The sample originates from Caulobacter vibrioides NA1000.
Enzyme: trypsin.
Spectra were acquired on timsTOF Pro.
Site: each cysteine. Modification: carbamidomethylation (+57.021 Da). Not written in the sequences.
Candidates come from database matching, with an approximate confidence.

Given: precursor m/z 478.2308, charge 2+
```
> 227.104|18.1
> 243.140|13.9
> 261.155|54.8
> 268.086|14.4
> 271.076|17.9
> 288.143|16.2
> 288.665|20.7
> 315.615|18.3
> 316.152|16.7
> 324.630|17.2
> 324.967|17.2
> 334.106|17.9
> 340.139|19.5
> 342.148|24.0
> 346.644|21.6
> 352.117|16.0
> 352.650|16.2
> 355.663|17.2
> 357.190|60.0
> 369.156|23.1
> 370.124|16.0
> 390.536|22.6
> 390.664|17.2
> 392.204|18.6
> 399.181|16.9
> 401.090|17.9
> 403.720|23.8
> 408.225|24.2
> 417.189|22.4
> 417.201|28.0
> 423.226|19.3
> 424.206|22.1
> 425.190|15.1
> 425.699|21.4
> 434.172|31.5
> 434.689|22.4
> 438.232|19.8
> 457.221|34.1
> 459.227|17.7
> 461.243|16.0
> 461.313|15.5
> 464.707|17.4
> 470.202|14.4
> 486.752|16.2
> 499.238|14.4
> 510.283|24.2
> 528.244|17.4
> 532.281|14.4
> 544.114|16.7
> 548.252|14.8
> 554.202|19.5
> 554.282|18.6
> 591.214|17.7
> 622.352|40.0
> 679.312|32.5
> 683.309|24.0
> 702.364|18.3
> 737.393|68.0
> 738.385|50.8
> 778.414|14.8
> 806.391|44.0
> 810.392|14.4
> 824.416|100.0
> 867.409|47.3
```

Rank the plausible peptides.
MSDLTFNK [0.98]

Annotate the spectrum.
261.155: y2, 316.152: int. SDL, 334.106: b3, 408.225: y3, 417.201: int. SDLT, 622.352: y5, 737.393: y6, 806.391: y7-18, 824.416: y7

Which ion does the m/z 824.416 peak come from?
The peak at m/z 824.416 is assigned to y7, which represents the last 7 residues (SDLTFNK), charge 1+.

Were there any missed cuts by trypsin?
None were missed.